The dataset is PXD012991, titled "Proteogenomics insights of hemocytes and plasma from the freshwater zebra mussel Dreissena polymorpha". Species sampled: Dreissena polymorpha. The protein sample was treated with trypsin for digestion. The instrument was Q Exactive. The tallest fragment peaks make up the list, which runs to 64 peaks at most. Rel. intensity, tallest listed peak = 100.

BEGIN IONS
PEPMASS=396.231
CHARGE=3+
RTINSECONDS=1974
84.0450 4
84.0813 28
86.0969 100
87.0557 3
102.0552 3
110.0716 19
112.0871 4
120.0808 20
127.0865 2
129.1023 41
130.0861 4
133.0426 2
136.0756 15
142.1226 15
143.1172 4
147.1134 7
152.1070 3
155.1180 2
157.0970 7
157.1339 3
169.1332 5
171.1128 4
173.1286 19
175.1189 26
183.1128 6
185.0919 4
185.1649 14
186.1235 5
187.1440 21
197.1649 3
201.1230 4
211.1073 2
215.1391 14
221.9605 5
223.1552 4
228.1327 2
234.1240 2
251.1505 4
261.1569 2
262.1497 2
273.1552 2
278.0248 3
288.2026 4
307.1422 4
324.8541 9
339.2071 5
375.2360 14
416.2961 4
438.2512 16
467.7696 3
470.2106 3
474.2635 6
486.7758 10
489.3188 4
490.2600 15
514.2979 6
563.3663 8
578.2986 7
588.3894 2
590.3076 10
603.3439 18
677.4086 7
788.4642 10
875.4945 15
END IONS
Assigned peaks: 175.1189 -> y1; 262.1497 -> y2; 375.2360 -> y3; 490.2600 -> y4; 603.3439 -> y5; 788.4642 -> y7; 875.4945 -> y8; 438.2512 -> y8(2+); 486.7758 -> y9(2+); 324.8541 -> y9(3+); 215.1391 -> b2; 187.1440 -> a2; 157.0970 -> PS-CO internal; 173.1286 -> LS-CO internal; 183.1128 -> LS-H2O internal; 185.0919 -> PS internal; 186.1235 -> GK internal; 201.1230 -> LS internal; 273.1552 -> SGK internal; 84.0813 -> immonium K-NH3; 86.0969 -> immonium L/I; 112.0871 -> immonium R-NH3
Shortlist:
1. ITPSGKIDLSR, probability 99%
Elemental formula: C51H91N15O17
Share of listed intensity explained: 57%
Bonds covered: 8 of 10
From protein: Uncharacterized protein (DPMN_118122, A0A9D4JN80)
Neutral mass: 1185.671 Da
Order not shown by the fragments: I1-T2, G5-K6